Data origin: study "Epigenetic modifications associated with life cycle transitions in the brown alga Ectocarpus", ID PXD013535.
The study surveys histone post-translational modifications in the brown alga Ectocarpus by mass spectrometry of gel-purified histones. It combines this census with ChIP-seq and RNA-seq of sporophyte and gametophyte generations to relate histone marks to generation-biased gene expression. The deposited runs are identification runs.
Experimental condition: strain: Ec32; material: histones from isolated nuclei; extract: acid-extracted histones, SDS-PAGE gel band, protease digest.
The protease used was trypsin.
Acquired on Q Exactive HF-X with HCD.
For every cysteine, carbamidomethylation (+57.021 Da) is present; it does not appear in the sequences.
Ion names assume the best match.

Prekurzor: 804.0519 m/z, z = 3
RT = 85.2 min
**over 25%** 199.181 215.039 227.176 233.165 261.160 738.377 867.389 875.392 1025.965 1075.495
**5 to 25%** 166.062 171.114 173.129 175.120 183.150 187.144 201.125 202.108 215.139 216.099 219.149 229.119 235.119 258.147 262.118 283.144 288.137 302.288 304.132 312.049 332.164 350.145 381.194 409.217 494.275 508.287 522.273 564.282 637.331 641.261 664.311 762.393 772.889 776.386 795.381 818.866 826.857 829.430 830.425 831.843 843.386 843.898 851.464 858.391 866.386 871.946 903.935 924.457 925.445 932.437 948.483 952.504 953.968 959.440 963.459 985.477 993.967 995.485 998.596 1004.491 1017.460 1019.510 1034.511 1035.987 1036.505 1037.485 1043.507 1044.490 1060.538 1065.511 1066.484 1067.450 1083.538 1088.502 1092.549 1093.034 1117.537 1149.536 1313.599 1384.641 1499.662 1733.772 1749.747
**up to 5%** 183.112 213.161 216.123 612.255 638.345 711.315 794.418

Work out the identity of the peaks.
- y1, 175.120
- y3, 409.217
- y4, 508.287
- y5, 637.331
- y6, 738.377
- y7, 851.464
- y8, 952.504
- y9, 1083.538
- y11, 1313.599
- y12, 1384.641
- y13, 1499.662
- y14^2, 818.866
- y15, 1733.772
- y15^2, 867.389
- y18^2, 1025.965
- y19^2, 1075.495
- b2, 261.160
- b5, 564.282
- b12^2, 664.311
- y15-H2O^2, 858.391
- y18-CH4SO^2, 993.967
- y18-NH3^2, 1017.460
- y19-H2O^2, 1066.484
- a2, 233.165
- int TL-CO, 187.144
- int EV-CO, 201.125
- int TL, 215.139
- int EV, 229.119
- int PH, 235.119
- int VGM(+15.99), 304.132
- int PHD, 350.145

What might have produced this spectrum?
1) LFVGM(+15.99)LPHDADDMTLTEVFSR - 0.99